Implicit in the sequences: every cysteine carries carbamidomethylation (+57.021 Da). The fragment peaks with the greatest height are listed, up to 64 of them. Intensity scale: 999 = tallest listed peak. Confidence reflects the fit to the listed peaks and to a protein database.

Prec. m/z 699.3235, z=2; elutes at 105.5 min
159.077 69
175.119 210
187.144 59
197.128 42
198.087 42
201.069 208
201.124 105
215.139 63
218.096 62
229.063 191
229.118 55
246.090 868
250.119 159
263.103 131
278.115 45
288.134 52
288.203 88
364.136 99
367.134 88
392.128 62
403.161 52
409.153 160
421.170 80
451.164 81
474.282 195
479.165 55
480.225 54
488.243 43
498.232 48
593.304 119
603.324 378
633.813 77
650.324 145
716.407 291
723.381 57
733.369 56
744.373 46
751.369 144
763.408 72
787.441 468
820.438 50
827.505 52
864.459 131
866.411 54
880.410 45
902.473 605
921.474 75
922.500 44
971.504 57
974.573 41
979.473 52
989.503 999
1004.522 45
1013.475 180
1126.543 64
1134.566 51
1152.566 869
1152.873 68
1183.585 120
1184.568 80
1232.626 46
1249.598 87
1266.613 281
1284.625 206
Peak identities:
175.12,y1+
218.10,a2+
229.06,b2-NH3+
246.09,b2+
250.12,internal NY-CO
278.12,internal NY
288.20,y2+
392.13,b3-NH3+
409.15,b3+
474.28,y3+
603.32,y4+
633.81,y10++
716.41,y5+
787.44,y6+
902.47,y7+
989.50,y8+
1134.57,y9-H2O+
1152.57,y9+
1266.61,y10+
Peptide candidates:
* MNYSDAIEWLR (fairly confident)
Precursor mass error: -8.6 ppm; Intensity explained: 63%; Backbone bonds with an ion: 10 of 10; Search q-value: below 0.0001; Measured neutral mass: 1396.632 Da

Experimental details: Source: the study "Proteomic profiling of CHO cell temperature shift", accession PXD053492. Material from Cricetulus griseus was analysed. Recorded for this sample: strain: CHO-K1 (monoclonal antibody producing); material: cells; medium: SFM-II; treatment: 37 °C (no shift). Protease: trypsin. Instrument = Orbitrap Eclipse; fragmentation = HCD.